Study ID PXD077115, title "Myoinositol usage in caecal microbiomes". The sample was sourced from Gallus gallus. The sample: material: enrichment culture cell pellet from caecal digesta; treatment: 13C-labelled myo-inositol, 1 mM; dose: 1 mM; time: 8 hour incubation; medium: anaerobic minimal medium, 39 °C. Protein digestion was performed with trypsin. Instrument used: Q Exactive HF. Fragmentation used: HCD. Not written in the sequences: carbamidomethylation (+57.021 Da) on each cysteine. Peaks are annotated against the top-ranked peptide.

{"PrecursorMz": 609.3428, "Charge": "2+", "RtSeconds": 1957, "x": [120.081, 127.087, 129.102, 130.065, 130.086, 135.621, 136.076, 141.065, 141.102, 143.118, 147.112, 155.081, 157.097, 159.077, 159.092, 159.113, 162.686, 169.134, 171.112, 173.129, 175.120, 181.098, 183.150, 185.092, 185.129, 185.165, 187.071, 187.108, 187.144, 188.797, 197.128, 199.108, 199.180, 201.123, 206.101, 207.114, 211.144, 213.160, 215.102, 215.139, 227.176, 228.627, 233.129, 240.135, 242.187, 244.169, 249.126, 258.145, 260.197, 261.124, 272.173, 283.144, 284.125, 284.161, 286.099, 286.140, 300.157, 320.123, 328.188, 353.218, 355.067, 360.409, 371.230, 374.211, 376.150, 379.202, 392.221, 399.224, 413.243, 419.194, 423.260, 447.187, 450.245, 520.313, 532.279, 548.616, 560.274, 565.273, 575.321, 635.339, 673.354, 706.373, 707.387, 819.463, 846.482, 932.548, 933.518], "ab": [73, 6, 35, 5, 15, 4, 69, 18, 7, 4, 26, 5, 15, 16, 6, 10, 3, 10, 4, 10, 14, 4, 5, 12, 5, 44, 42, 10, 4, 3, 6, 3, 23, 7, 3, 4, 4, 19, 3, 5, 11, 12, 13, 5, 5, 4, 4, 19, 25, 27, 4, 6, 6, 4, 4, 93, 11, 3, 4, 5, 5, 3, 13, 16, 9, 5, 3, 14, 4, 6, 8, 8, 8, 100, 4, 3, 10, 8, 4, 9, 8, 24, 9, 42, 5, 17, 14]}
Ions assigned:
m/z 129.10: y1-H2O
m/z 130.09: y1-NH3
m/z 136.08: immonium Y
m/z 147.11: y1
m/z 159.08: a2
m/z 185.13: internal IA
m/z 185.17: internal VI-CO
m/z 187.07: b2
m/z 187.11: internal DV-CO
m/z 199.18: internal II-CO
m/z 213.16: internal VI
m/z 215.10: internal DV
m/z 227.18: internal II
m/z 233.13: internal PY-CO
m/z 242.19: y2-H2O
m/z 258.15: a3
m/z 260.20: y2
m/z 261.12: internal PY
m/z 284.13: internal ADP
m/z 286.14: b3
m/z 300.16: internal IAD
m/z 328.19: internal DVI
m/z 371.23: a4
m/z 376.15: internal DPY
m/z 399.22: b4
m/z 413.24: internal IIAD
m/z 423.26: y3
m/z 447.19: internal ADPY
m/z 520.31: y4
m/z 635.34: y5
m/z 706.37: y6
m/z 819.46: y7
m/z 932.55: y8
Best match: ADVIIADPYLK (prob. 0.99)
Modified residues: none; Elemental formula: C57H92N12O17; Calculated mass: 1216.6703 Da; Precursor error: +0.6 ppm; Intensity explained: 65%; Backbone bonds with an ion: 9 of 10; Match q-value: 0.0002; Organism: Gallus gallus; Observed mass: 1216.671 Da; Stretches of unproven order: A1-D2